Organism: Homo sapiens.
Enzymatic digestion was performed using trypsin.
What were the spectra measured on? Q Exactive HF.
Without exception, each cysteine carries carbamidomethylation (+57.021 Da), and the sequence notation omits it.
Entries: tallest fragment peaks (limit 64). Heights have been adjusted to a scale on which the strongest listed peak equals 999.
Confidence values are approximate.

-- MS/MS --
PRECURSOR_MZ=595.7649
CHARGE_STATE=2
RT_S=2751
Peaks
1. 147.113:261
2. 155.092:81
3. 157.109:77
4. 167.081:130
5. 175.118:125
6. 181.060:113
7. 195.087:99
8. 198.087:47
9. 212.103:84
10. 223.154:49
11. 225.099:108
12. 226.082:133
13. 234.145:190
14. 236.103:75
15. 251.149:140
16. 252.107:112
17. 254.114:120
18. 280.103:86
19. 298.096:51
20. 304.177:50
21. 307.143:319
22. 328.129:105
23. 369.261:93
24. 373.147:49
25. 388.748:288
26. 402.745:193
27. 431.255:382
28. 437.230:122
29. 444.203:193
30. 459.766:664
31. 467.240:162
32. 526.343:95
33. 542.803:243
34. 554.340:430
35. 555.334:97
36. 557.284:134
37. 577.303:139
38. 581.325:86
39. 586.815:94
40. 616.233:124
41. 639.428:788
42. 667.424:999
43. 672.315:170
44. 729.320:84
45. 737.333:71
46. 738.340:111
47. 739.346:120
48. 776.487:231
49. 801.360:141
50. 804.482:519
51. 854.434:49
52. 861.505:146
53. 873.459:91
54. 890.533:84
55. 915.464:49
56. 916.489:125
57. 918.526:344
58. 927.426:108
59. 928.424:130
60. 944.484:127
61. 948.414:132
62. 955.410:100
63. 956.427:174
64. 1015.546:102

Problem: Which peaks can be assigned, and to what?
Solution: 147.113 = y_1, 225.099 = b_2-H2O, 226.082 = b_2-NH3, 307.143 = y_2, 373.147 = b_3-NH3, 444.203 = y_3, 557.284 = y_4, 616.233 = b_5-H2O, 672.315 = y_5, 729.320 = b_6-H2O, 801.360 = y_6, 948.414 = y_7

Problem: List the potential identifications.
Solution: QNFEDLHCK, probability 0.99

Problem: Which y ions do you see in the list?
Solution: y1, y2, y3, y4, y5, y6 and y7.

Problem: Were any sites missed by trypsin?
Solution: There are none.